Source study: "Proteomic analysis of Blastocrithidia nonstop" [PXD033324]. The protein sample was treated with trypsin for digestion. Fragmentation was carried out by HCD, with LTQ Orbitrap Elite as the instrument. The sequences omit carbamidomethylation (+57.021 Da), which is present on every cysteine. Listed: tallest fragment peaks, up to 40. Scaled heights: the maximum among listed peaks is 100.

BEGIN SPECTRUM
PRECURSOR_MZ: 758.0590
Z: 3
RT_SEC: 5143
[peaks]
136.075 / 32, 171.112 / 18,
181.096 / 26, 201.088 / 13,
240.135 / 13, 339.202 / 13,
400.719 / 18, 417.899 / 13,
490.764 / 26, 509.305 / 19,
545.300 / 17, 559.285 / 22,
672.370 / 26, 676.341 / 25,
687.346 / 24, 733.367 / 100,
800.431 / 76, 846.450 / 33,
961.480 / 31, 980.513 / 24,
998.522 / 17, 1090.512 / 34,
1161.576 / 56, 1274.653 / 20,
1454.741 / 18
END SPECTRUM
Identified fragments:
y4: 545.300
y5: 676.341
y6: 733.367
y7: 846.450
y8: 961.480
y9: 1090.512
y10: 1161.576
y11: 1274.653
b6: 509.305
b7: 672.370
b8: 800.431
b10: 998.522
y13-H2O: 1454.741
b10-H2O: 980.513
int AV: 171.112
int AE: 201.088
int PAA: 240.135
int PAAV: 339.202
int PAAVGY: 559.285
immonium Y: 136.075
Call: IPAAVGYQPTLAEDLGMLQER
ID confidence: 0.98
Formula: C100H162N26O32S
Monoisotopic mass: 2271.1569 Da
Precursor mass error: -0.8 ppm
Order not shown by the fragments: I1-G6, P9-T10, L18-R21